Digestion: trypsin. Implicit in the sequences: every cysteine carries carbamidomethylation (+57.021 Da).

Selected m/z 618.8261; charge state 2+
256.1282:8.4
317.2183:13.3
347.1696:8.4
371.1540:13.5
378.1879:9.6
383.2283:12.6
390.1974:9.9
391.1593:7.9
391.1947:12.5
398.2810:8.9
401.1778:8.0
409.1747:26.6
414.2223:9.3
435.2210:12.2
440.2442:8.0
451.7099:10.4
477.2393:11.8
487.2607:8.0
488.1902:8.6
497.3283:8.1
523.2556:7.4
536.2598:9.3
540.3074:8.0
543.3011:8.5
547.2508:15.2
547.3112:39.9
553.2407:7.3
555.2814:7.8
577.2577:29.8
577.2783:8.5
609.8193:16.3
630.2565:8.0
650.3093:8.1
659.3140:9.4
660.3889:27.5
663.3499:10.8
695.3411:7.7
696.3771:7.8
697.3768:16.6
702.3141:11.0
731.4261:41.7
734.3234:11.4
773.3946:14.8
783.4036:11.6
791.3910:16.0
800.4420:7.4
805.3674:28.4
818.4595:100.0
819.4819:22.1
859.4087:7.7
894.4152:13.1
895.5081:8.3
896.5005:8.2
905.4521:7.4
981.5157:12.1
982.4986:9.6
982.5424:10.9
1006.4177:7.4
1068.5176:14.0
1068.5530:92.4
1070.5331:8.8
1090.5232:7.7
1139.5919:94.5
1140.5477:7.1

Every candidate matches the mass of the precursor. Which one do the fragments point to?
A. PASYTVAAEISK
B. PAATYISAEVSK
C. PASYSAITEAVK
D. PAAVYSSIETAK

PASYSAITEAVK, listed as C.

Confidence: 99%
What each peak is: 317.22 [y(3)+]; 547.31 [y(5)+]; 660.39 [y(6)+]; 731.43 [y(7)+]; 818.46 [y(8)+]; 981.52 [y(9)+]; 1068.55 [y(10)+]; 1139.59 [y(11)+]; 256.13 [b(3)+]; 577.26 [b(6)+]; 791.39 [b(8)+]; 800.44 [y(8)-H2O+]; 401.18 [b(4)-H2O+]; 609.82 [precursor-H2O++]; 435.22 [YSAI internal]